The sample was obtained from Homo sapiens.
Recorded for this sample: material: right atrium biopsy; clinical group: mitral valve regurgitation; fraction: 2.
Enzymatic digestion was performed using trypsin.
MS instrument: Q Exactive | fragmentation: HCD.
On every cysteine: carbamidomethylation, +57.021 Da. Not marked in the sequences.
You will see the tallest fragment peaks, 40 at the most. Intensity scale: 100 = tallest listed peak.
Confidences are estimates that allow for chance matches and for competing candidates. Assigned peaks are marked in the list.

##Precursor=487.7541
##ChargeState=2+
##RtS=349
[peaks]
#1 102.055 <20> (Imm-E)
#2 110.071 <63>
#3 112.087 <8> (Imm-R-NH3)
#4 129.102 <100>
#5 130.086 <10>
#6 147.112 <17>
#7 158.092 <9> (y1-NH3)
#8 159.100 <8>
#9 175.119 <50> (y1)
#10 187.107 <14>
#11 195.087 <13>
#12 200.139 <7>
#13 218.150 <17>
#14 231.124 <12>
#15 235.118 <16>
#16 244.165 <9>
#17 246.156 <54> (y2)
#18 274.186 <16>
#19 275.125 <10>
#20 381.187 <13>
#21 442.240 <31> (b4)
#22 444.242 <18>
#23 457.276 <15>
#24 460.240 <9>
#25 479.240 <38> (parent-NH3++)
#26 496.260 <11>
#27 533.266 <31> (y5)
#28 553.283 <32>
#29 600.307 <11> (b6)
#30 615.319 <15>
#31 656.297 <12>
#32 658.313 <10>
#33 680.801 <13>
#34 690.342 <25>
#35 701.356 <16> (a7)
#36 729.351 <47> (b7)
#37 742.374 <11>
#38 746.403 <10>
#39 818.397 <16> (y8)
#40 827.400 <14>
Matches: {"RAVDSAEAR": "99%"}
Modifications: none | Chemical formula: C38H67N15O15 | Precursor error: -0.5 ppm | Matched intensity: 39% | Bonds covered: 5 of 8 | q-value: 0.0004 | Precursor neutral mass: 973.494 Da